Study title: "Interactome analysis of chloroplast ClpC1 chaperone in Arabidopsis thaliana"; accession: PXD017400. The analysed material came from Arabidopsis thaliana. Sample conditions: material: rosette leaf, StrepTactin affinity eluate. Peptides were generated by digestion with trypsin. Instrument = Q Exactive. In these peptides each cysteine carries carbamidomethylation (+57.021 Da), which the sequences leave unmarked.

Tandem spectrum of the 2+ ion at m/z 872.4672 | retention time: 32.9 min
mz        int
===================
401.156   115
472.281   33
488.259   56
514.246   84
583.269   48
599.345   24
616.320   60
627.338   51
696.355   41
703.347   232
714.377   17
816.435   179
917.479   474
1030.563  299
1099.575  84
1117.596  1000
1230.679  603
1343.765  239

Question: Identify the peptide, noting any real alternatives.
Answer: DVGELLSLTLSQAQNR [very high, 99%]

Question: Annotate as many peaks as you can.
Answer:
y4: 488.259
b5: 514.246
y5: 616.320
b6: 627.338
b7-H2O: 696.355
y6: 703.347
y7: 816.435
y8: 917.479
y9: 1030.563
y10-H2O: 1099.575
y10: 1117.596
y11: 1230.679
y12: 1343.765